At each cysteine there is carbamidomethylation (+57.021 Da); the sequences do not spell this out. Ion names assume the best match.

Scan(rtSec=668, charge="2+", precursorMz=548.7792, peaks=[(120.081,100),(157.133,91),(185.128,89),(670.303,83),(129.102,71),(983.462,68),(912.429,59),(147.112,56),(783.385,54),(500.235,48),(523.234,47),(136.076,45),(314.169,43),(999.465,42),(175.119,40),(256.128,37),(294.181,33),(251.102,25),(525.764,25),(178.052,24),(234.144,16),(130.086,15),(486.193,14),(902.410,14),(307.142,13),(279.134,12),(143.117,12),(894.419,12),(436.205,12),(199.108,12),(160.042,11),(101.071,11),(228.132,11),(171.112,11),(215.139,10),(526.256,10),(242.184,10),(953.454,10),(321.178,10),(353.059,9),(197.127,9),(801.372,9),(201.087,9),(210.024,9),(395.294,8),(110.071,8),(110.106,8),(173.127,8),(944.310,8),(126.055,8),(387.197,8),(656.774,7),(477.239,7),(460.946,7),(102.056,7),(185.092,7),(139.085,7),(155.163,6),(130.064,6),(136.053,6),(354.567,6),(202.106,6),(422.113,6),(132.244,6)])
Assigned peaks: 147.11 y1 +K | 234.14 y2 +S | 321.18 y3 +S | 436.21 y4 +D | 523.23 y5 +S | 670.30 y6 +F | 783.39 y7 +L | 912.43 y8 +E | 983.46 y9 +A | 185.13 b2 +IA | 314.17 b3 +E | 129.10 y1-H2O | 130.09 y1-NH3 | 894.42 y8-H2O | 157.13 a2 | 201.09 int(AE) | 102.06 Imm-E | 120.08 Imm-F
Match: IAELFSDSSK
Match confidence: 99%
PTMs: none; Elemental formula: C48H77N11O18; Error: -0.9 ppm; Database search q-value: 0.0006

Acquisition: Species in the dataset: Dictyostelium discoideum and Salmonella enterica subsp. enterica serovar Typhimurium str. 14028S. Recorded for this sample: fraction: gel slice 4. Proteins were proteolysed with trypsin. Instrument and fragmentation method: Q Exactive, HCD.